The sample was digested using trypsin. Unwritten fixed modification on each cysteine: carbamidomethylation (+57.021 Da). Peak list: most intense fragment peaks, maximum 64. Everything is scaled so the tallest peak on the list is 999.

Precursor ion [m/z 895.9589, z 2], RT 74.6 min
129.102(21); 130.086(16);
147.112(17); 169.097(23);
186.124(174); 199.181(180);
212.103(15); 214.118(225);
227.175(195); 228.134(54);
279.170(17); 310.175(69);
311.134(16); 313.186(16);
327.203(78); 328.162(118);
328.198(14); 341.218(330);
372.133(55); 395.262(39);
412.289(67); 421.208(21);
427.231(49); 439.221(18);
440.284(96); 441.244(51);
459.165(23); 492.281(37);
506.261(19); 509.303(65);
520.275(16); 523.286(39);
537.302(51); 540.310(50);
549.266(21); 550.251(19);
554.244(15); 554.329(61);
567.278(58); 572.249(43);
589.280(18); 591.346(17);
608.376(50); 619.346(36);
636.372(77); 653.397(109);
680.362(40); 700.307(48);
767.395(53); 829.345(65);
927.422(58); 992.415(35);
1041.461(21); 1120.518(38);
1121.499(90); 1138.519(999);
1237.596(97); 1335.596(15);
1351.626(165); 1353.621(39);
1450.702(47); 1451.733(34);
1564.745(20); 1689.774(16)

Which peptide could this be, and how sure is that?
- LLNVNVPNCSLQEYK (very high)

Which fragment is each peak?
129.102,y1-H2O
130.086,y1-NH3
147.112,y1
186.124,int(NV-CO)
199.181,a2
212.103,int(PN)
214.118,int(NV)
227.175,b2
228.134,int(LN)
310.175,y2
313.186,int(VNV)
327.203,int(LNV)
328.162,int(NVN)
341.218,b3
372.133,int(PNC)
412.289,a4
421.208,y3-H2O
427.231,int(NVNV)
439.221,y3
440.284,b4
441.244,int(LNVN)
459.165,int(PNCS)
537.302,b5-NH3
549.266,y4-H2O
550.251,y4-NH3
554.329,b5
567.278,y4
572.249,int(PNCSL)
636.372,b6-NH3
653.397,b6
680.362,y5
700.307,int(PNCSLQ)
767.395,y6
927.422,y7
1041.461,y8
1120.518,y9-H2O
1121.499,y9-NH3
1138.519,y9
1237.596,y10
1351.626,y11
1450.702,y12
1564.745,y13

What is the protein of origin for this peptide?
5'-nucleotidase SurE (surE, Q9ZKS0, Helicobacter pylori), residues 169 to 183.

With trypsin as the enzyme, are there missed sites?
None were missed.

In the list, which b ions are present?
b2, b3, b4, b5 and b6.

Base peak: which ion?
The signal at m/z 1138.519 corresponds to y9, namely the last 9 residues (PNCSLQEYK), charge 1+.